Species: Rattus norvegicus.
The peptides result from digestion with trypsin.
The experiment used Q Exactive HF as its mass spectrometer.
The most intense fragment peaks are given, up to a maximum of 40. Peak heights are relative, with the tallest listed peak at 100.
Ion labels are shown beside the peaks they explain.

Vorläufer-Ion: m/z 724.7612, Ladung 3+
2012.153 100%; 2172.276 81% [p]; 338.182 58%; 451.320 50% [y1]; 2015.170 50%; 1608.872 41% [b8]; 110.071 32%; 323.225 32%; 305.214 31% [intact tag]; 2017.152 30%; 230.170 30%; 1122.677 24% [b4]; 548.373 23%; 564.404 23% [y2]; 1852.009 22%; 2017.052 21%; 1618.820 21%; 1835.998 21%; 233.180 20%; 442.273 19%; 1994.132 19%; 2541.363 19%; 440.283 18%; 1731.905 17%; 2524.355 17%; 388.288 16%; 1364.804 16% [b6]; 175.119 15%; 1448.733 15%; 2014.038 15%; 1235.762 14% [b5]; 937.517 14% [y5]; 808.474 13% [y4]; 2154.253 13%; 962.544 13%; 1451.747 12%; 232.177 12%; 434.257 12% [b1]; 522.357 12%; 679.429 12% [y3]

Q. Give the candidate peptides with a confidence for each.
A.
1. (tmtpro)-EK(tmtpro)QQLEEDLK(tmtpro) | high, 99%

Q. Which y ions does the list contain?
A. y1, y2, y3, y4 and y5.

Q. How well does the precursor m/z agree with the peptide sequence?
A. The mass error is -0.1 ppm, as the calculated m/z is 724.7613.

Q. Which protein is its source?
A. Voltage-dependent L-type calcium channel subunit alpha-1C (Cacna1c, P22002), residues 456 to 465 (shared; other genes: 4).

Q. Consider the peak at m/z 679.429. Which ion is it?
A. The peak at m/z 679.429 is assigned to y3, which represents the last 3 residues (DLK), charge 1+.